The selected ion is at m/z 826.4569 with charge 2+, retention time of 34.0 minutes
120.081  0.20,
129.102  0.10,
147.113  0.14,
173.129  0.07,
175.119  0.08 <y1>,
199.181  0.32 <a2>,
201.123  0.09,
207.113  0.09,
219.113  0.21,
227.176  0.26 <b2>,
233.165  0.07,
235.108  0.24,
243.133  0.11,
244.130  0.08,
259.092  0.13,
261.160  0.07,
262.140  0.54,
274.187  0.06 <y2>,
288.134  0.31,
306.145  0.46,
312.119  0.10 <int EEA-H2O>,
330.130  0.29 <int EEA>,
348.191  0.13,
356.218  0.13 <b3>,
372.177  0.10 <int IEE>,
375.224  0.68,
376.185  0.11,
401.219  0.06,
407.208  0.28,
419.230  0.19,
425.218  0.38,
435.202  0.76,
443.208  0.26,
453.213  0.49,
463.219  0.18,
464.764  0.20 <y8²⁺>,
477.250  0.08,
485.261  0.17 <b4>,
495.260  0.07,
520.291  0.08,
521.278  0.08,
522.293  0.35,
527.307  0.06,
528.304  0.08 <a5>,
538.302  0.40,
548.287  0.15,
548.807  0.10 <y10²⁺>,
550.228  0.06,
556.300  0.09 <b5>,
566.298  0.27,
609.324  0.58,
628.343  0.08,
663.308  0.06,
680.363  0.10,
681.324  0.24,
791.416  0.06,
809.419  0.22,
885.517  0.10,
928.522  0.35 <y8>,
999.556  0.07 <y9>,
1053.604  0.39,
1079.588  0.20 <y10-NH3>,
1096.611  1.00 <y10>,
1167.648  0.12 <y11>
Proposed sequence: IIEEAPAPGIK[Carbamyl]SEVR 85%
Modifications: carbamylation on K11 | Chemical formula: C72H122N20O24 | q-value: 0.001 | Protein: Methylcrotonoyl-CoA carboxylase subunit alpha, mitochondrial (MCCC1, Q96RQ3) | Neutral mass: 1650.899 Da | Order not fixed by the main ion series: P8-E13

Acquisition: Taxon: Homo sapiens. The sample: treatment: bait: biotinylated LINC00955 RNA probe. The sample was digested using trypsin. Spectra were acquired by HCD fragmentation; the instrument was Q Exactive HF.